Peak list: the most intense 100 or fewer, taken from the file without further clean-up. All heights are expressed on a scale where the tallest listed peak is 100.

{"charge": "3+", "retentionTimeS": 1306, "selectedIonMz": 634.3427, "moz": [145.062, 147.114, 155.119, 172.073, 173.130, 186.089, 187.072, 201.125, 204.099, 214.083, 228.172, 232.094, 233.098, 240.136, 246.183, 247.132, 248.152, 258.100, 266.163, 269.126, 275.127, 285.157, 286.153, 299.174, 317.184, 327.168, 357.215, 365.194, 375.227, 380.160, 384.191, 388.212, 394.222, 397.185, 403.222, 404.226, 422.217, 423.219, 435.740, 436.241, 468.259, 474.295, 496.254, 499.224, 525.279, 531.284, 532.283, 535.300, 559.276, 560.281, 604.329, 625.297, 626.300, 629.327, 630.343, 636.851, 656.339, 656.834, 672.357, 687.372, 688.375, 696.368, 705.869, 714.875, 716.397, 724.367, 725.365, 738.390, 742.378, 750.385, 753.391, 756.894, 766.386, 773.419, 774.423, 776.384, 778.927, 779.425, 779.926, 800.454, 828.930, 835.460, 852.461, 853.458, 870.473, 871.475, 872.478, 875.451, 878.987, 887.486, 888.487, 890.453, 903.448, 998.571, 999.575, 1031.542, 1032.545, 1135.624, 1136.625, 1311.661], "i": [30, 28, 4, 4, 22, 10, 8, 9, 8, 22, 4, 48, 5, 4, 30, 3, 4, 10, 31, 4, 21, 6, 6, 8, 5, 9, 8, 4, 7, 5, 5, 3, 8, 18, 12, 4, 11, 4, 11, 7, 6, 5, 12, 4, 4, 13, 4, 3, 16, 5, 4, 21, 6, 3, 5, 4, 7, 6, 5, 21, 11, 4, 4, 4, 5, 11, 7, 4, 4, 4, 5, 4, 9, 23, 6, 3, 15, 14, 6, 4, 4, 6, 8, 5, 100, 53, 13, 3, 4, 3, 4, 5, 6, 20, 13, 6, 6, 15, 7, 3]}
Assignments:
m/z 147.114: y1 +K
m/z 172.073: b2 +GN
m/z 285.157: b3 +I
m/z 422.217: b4 +H
m/z 559.276: b5 +H
m/z 687.372: b6 +K
m/z 1311.661: b13
m/z 656.339: b13^2+
m/z 705.869: b14^2+ +V
m/z 800.454: y7-H2O
m/z 394.222: a4
m/z 531.284: a5
m/z 423.219: b4 isotope
m/z 532.283: a5 isotope
m/z 560.281: b5 isotope
m/z 688.375: b6 isotope
Top candidate: GNIHHKPGGGQVEVKSEK, 0.65
Observed mass: 1900.006 Da

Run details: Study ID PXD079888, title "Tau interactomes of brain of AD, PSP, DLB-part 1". The sample is from Homo sapiens. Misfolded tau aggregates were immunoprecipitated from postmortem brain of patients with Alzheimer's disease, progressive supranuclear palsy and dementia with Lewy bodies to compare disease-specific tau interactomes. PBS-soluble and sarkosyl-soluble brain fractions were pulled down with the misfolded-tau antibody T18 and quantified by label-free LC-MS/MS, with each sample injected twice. Cleaved with trypsin. The peptide ions were fragmented by HCD; the mass spectrometer was Q Exactive.